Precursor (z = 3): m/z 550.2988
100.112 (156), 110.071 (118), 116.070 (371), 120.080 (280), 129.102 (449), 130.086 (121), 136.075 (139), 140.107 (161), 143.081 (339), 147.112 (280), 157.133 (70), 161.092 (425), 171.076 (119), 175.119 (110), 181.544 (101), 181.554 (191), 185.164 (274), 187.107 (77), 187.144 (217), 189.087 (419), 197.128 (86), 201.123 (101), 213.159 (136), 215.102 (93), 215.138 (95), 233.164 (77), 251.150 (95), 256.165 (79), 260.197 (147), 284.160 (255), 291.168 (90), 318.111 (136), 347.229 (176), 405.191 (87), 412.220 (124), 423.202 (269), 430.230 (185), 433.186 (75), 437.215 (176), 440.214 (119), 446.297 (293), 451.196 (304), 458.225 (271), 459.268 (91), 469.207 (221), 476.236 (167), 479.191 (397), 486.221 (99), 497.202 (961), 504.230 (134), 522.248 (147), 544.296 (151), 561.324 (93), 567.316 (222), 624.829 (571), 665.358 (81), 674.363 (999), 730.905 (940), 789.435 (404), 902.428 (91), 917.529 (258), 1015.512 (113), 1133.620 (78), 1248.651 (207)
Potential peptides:
1. STIVDCLKDLDVSIK: 0.99
Matched peaks:
m/z 129.102: y1-H2O+
m/z 130.086: y1-NH3+
m/z 147.112: y1+
m/z 161.092: a2+
m/z 171.076: b2-H2O+
m/z 185.164: int. IV-CO
m/z 187.107: int. VS
m/z 189.087: b2+
m/z 201.123: int. SI
m/z 213.159: int. IV
m/z 215.102: int. VD
m/z 215.138: y4-NH3++
m/z 260.197: y2+
m/z 284.160: b3-H2O+
m/z 318.111: int. VDC
m/z 347.229: y3+
m/z 446.297: y4+
m/z 459.268: y8++
m/z 544.296: parent-H2O+++
m/z 561.324: y5+
m/z 567.316: y10++
m/z 624.829: y11++
m/z 665.358: y12-H2O++
m/z 674.363: y12++
m/z 730.905: y13++
m/z 789.435: y7+
m/z 917.529: y8+
m/z 1133.620: y10+
m/z 1248.651: y11+

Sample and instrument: The study covers Escherichia coli and Homo sapiens. Sample conditions: strain: A549; material: cells; treatment: 4% formaldehyde fixation; dose: 1 mM labeling reagent; time: 30 min labeling; medium: Ham's F-12K with 10% FBS. Cleaved with trypsin. The instrument in this experiment was Orbitrap Eclipse; ions were fragmented by HCD.